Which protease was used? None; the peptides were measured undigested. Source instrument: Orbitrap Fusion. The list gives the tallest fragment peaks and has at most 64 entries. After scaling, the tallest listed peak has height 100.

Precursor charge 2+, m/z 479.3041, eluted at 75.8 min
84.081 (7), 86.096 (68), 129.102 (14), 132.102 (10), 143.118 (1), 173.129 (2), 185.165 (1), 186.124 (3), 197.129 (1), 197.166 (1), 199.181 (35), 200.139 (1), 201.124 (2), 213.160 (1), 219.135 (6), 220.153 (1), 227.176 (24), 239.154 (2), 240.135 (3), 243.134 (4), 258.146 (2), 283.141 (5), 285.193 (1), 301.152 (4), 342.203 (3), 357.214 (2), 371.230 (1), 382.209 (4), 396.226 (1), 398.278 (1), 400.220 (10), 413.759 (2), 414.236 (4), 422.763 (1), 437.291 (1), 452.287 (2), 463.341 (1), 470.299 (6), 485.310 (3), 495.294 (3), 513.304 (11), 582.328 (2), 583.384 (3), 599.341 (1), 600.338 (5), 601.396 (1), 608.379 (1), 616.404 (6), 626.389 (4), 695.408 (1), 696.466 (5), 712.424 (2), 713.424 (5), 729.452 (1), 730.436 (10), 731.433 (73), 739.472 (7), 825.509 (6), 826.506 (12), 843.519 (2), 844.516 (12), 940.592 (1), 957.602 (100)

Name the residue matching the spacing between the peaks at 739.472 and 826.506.
The gap equals 87.034 and corresponds to serine (S), which has a residue mass of 87.032.

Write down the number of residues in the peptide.
Length: 9 residues.

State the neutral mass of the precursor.
A neutral mass of 956.594 Da follows from (m/z − 1.00728) × 2.

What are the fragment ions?
132.102 is y(1) +L | 219.135 is y(2) +S | 616.404 is y(6) | 731.433 is y(7) +D | 844.516 is y(8) +L | 422.763 is y(8)^2 | 227.176 is b(2) +LL | 342.203 is b(3) +D | 626.389 is b(6) +GKV | 739.472 is b(7) +L | 826.506 is b(8) +S | 413.759 is b(8)^2 | 201.124 is y(2)-H2O | 713.424 is y(7)-H2O | 357.214 is y(7)-H2O^2 | 608.379 is b(6)-H2O | 199.181 is a(2) | 470.299 is prec-H2O^2 | 957.602 is prec | 185.165 is internal-VL-CO | 186.124 is internal-GK | 213.160 is internal-VL | 285.193 is internal-GKV | 301.152 is internal-DGK | 398.278 is internal-GKVL | 400.220 is internal-DGKV | 414.236 is internal-LDGK | 84.081 is imm. K-NH3 | 86.096 is imm. L/I

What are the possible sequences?
LLDGKVLSL, confident

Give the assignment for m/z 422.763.
Identity of m/z 422.763: y(8)^2 - the last 8 residues (LDGKVLSL), charge 2+.

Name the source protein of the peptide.
Serine/threonine-protein kinase 11-interacting protein (STK11IP, Q8N1F8), residues 317 to 325.

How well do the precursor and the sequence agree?
The computed m/z is 479.3026; the error is therefore +3.1 ppm.

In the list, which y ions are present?
y1, y2, y6, y7 and y8.